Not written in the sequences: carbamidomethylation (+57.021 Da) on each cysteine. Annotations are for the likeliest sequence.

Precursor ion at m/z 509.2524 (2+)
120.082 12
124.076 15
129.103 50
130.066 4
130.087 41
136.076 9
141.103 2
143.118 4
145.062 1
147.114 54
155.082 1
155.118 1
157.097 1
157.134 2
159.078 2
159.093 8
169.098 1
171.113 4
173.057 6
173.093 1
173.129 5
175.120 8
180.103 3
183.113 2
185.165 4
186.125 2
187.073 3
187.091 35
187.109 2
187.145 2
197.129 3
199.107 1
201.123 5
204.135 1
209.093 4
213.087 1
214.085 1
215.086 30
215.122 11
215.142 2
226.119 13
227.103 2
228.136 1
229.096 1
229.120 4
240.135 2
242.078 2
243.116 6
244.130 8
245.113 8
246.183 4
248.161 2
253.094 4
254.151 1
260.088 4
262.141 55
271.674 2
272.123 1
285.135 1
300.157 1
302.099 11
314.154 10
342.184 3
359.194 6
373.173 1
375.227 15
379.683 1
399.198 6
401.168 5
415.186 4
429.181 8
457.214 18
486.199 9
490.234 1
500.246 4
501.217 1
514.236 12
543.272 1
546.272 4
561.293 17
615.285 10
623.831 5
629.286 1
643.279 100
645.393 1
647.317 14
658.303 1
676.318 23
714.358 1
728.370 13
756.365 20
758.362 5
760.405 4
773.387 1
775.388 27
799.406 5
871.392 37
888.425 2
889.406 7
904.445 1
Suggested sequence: none found

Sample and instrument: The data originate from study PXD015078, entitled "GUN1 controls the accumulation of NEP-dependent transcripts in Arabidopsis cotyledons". The sample was prepared from Arabidopsis thaliana. Soluble protein extracts from 6-day-old seedlings grown on plates with or without the plastid translation inhibitor lincomycin were analysed by DDA proteomics to find chloroplast transit peptide fragments. Wild type and gun1 mutants were compared; the runs here are wild type (Col-0) only. Conditions of this sample: strain: Col-0; genotype: wild type; material: seedlings (cotyledons); treatment: lincomycin; time: 6 days after sowing; extract: soluble protein fraction. Enzyme: trypsin. The experiment used Q Exactive as its mass spectrometer.